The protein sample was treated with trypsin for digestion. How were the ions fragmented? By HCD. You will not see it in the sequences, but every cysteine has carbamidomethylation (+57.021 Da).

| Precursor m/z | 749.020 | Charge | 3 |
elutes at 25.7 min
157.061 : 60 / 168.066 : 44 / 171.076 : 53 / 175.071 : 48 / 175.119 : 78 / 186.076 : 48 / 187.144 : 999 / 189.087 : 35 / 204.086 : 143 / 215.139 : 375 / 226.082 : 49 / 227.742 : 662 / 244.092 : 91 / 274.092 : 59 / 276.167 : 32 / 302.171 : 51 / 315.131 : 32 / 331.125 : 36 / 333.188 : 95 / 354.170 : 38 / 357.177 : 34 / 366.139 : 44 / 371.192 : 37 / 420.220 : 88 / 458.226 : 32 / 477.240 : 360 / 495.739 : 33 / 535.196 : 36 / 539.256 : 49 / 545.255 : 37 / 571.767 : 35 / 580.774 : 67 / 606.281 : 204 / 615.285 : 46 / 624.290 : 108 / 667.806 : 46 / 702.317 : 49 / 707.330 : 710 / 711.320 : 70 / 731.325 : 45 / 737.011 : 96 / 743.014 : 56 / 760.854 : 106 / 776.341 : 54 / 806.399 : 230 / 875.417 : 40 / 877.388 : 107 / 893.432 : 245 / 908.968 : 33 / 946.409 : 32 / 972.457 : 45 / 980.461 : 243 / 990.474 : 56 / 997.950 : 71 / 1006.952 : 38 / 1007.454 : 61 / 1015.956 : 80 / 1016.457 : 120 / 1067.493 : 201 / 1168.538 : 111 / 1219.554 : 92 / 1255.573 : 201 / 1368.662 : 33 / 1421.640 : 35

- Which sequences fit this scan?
  TISSSSADQLSTSSSVTEGSGTR [confident]

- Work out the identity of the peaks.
  157.06 internal-SS-18, 171.08 internal-ST-18, 175.07 internal-SS, 175.12 y1, 187.14 a2, 189.09 internal-ST, 215.14 b2, 244.09 internal-DQ, 276.17 y2, 302.17 b3, 315.13 internal-ADQ, 331.13 internal-EGSG, 333.19 y3, 354.17 y7^2+, 357.18 internal-DQL, 371.19 b4-18, 420.22 y4, 458.23 b5-18, 477.24 y5, 545.26 b6-18, 606.28 y6, 707.33 y7, 731.33 b8-18, 743.01 parent-18^3+, 806.40 y8, 875.42 y9-18, 877.39 b9, 893.43 y9, 980.46 y10, 990.47 b10, 1006.95 y21-18^2+, 1007.45 y21-17^2+, 1015.96 y21^2+, 1016.46 y21^2+ isotope, 1067.49 y11, 1168.54 y12, 1255.57 y13, 1368.66 y14, 1421.64 b15-18